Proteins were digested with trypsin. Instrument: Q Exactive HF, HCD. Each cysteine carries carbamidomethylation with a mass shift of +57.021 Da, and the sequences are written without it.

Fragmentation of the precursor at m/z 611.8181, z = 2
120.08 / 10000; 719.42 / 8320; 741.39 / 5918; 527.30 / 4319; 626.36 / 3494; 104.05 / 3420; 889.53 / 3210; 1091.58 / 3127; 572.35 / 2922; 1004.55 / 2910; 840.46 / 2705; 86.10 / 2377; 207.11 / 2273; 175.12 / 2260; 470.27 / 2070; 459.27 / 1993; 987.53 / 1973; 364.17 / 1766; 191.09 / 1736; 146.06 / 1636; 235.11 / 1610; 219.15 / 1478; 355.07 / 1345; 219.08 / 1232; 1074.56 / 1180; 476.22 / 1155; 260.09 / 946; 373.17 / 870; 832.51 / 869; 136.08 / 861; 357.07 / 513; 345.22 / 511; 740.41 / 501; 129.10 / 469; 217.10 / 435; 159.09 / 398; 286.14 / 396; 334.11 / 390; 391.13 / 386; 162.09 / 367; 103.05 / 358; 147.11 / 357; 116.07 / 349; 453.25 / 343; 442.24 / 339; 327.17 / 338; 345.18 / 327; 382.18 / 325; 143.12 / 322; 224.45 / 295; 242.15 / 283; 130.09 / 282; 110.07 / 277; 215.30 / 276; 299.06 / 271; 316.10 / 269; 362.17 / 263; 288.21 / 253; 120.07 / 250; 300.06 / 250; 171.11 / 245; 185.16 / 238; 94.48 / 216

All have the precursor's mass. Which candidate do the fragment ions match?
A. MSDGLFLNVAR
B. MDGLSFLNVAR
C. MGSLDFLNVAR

A
How many b and y ions does each candidate match? 12 for A, 6 for B and 6 for C.

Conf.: 0.99
Matched peaks: 86.10 imm. L/I, 104.05 imm. M, 120.08 imm. F, 143.12 internal GL-CO, 171.11 internal GL, 175.12 y1, 191.09 a2, 219.08 b2, 260.09 internal SDG, 286.14 internal DGL, 316.10 b3-H2O, 334.11 b3, 345.22 y3, 373.17 internal SDGL, 391.13 b4, 442.24 y4-NH3, 459.27 y4, 572.35 y5, 719.42 y6, 832.51 y7, 889.53 y8, 987.53 y9-NH3, 1004.55 y9, 1074.56 y10-NH3, 1091.58 y10